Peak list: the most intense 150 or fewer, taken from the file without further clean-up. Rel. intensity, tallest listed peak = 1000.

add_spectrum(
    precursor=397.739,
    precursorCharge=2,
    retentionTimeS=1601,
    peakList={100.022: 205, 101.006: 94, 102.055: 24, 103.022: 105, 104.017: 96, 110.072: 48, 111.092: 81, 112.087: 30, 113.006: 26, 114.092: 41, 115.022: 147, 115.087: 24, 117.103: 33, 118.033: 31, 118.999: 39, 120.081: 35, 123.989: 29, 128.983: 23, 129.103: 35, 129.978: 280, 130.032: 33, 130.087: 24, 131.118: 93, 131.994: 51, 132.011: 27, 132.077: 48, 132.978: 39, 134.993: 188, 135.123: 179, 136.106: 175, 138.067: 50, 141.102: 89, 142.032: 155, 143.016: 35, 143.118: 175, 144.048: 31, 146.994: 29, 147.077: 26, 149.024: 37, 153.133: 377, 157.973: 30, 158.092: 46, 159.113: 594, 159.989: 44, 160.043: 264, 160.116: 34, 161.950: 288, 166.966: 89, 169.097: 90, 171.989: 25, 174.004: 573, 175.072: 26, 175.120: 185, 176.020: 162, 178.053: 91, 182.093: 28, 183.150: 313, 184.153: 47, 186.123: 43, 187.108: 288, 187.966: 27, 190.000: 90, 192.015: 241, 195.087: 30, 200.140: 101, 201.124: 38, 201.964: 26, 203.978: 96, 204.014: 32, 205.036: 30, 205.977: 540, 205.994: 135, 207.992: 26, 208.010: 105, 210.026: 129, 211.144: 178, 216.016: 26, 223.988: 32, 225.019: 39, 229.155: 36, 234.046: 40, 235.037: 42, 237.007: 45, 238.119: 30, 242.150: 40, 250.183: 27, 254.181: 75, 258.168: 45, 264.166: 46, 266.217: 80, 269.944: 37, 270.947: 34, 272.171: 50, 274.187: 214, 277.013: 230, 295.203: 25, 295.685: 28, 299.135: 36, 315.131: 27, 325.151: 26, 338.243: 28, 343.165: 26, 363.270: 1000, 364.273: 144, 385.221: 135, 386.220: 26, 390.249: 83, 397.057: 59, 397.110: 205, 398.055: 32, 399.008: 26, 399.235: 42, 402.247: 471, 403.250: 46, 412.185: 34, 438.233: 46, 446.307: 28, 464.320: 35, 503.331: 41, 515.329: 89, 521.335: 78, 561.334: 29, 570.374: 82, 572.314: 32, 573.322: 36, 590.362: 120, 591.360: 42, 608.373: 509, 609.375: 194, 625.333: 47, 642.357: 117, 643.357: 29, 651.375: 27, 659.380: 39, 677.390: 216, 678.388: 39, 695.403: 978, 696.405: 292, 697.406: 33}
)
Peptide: VSSGTPIK[+6.0201]
Assignment confidence: almost certain, 99%
PTMs: a heavy SILAC label on K8
Monoisotopic mass: 793.4641 Da
From protein: Gamma-adducin (Add3, Q9QYB5)
Taxon: Mus musculus
Observed mass: 793.463 Da
Order not shown by the fragments: none
Peak annotations:
y1: 153.133
y2: 266.217
y3: 363.270
y4: 464.320
y5: 521.335
y6: 608.373
y7: 695.403
b2: 187.108
y1-18: 135.123
y1-17: 136.106
y4-18: 446.307
y5-18: 503.331
y6-18: 590.362
y6-18(2+): 295.685
y7-18: 677.390
b2-18: 169.097
a2: 159.113
a2 isotope: 160.116
y3 isotope: 364.273
y6-18 isotope: 591.360
y6 isotope: 609.375
y7-18 isotope: 678.388
y7 isotope: 696.405
y7 2nd isotope: 697.406

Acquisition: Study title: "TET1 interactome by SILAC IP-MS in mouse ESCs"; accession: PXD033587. The analysed material came from Mus musculus. The study asks whether TET1 has catalytic activity-independent functions at bivalent genes in mouse embryonic stem cells by mapping its protein interactome. FLAG-tagged TET1 immunoprecipitates were compared with empty-vector immunoprecipitates by SILAC, in two label-swapped biological replicates. Sample conditions: material: embryonic stem cells; silac mix: Tet1 FLAG IP (light) vs empty vector IP (heavy). Proteolytic enzyme: trypsin. Mass spectrometer LTQ Orbitrap Velos, fragmentation HCD.